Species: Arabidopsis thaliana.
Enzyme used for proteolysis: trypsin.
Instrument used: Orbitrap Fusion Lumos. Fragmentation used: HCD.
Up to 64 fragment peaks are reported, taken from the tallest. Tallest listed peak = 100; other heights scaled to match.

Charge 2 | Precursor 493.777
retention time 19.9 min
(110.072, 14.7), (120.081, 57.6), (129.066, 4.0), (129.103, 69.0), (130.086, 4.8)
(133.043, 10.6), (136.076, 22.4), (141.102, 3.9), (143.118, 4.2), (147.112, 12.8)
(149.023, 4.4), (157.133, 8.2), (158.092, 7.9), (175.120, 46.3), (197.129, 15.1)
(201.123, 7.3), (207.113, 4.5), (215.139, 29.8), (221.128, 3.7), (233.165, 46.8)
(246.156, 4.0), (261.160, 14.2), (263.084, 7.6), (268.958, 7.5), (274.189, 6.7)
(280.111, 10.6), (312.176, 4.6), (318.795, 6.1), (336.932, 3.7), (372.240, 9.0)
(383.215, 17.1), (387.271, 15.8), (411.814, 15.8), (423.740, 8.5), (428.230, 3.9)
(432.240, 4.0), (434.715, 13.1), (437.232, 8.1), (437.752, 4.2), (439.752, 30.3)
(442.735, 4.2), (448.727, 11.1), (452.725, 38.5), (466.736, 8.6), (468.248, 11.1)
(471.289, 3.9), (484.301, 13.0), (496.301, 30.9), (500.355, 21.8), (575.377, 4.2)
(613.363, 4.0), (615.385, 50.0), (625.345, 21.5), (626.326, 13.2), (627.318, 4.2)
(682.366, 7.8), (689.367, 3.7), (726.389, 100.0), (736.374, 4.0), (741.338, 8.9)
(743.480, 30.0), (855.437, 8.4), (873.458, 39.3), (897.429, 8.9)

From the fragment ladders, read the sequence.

Precursor record: m/z 493.777 | charge 2+ | neutral mass 985.539 Da.

From the C-terminus, the y series, with water plus one proton (19.018) as its origin:
y1 175.120: +156.102 = R
y2 312.176: +137.056 = H
y3 383.215: +71.039 = A
y4 496.301: +113.086 = L/I
y5 625.345: +129.044 = E
y6 726.389: +101.044 = T
y7 873.458: +147.069 = F
MH+ - last y ion: 113.09 = L/I

It matches IFTELAHR, which is 985.535 Da by calculation. Caveat: nothing in these steps tells L from I.

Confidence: confident, 99%
Assigned peaks:
* 175.120 = y1
* 312.176 = y2
* 383.215 = y3
* 496.301 = y4
* 625.345 = y5
* 726.389 = y6
* 873.458 = y7
* 437.232 = y7^2+
* 261.160 = b2
* 158.092 = y1-17
* 428.230 = y7-18^2+
* 233.165 = a2
* 110.072 = H immonium
* 120.081 = F immonium